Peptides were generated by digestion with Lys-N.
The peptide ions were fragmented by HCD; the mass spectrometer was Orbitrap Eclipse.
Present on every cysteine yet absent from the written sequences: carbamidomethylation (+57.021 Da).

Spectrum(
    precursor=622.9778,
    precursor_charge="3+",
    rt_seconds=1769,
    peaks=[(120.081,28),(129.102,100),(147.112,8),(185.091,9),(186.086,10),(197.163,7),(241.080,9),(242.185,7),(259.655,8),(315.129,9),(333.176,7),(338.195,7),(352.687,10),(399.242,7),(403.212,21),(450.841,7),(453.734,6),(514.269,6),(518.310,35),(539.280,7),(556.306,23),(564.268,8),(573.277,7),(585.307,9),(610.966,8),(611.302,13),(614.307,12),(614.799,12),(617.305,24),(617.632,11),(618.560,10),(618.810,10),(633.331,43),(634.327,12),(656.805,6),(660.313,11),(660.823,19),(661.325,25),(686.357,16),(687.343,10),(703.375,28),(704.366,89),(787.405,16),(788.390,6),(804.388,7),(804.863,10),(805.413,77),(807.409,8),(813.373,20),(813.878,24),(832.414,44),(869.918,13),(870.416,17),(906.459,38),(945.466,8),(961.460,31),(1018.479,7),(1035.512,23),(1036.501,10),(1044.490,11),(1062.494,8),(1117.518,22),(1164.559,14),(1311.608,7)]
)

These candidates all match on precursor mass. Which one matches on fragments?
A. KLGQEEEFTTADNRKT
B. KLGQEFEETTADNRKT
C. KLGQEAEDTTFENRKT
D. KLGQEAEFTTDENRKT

Answer: B
The number of matched b and y ions is 16 for A, 20 for B, 7 for C and 7 for D.

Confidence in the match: 0.99
Peak labels: 120.081 F immonium; 186.086 internal-GQ; 242.185 b2; 259.655 y4²⁺; 315.129 internal-GQE; 352.687 y6²⁺; 399.242 internal-NRK; 403.212 y7²⁺; 453.734 y8²⁺; 514.269 internal-DNRK; 518.310 y4; 539.280 b5-NH3; 556.306 b5; 573.277 b10-H2O²⁺; 617.305 precursor-NH3³⁺; 633.331 y5; 686.357 b6-NH3; 687.343 y6-NH3; 703.375 b6; 704.366 y6; 787.405 y7-H2O; 788.390 y7-NH3; 804.863 y14-NH3²⁺; 805.413 y7; 813.373 y14²⁺; 813.878 y14²⁺+i; 832.414 b7; 869.918 y15²⁺; 870.416 y15²⁺+i; 906.459 y8; 961.460 b8; 1018.479 y9-NH3; 1035.512 y9; 1044.490 b9-H2O; 1062.494 b9; 1164.559 y10; 1311.608 y11